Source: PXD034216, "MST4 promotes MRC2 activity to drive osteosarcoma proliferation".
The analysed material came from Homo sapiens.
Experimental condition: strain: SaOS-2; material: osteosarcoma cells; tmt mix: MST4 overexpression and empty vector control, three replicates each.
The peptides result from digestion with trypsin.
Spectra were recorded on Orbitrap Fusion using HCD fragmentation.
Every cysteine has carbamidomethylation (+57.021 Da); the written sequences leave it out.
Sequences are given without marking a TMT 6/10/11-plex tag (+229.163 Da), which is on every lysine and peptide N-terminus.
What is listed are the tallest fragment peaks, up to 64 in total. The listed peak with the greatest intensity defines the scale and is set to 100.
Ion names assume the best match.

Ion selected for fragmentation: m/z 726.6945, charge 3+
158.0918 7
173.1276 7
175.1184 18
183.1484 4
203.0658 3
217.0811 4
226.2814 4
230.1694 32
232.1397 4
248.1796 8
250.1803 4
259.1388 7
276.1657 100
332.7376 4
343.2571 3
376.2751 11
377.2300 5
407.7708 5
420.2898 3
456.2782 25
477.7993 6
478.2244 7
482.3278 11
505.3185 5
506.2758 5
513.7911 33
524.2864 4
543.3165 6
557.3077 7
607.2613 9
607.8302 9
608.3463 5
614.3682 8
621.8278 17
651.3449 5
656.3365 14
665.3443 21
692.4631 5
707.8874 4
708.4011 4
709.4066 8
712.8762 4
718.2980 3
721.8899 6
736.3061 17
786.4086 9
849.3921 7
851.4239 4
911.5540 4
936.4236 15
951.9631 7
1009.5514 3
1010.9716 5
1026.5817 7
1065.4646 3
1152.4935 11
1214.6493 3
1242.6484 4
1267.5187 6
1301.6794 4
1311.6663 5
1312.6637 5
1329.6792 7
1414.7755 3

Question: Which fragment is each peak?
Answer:
175.1184 y1
276.1657 y2
478.2244 y4
607.2613 y5
736.3061 y6
849.3921 y7
936.4236 y8
1065.4646 y9
1152.4935 y10
1267.5187 y11
343.2571 b1
250.1803 b2(2+)
911.5540 b6
456.2782 b6(2+)
1026.5817 b7
513.7911 b7(2+)
557.3077 b8(2+)
1242.6484 b9
621.8278 b9(2+)
1329.6792 b10
665.3443 b10(2+)
721.8899 b11(2+)
786.4086 b12(2+)
951.9631 b15(2+)
158.0918 y1-17
259.1388 y2-17
718.2980 y6-18
482.3278 b2-17
692.4631 b4-17
1009.5514 b7-17
1311.6663 b10-18
1312.6637 b10-17
656.3365 b10-18(2+)
712.8762 b11-18(2+)
1214.6493 a9
1301.6794 a10
203.0658 int. SD
217.0811 int. SE
230.1694 cleaved tag

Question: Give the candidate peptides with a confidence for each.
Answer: LRPISDDSESIEESDTR
Confidence: 99%
Alternative assignments: none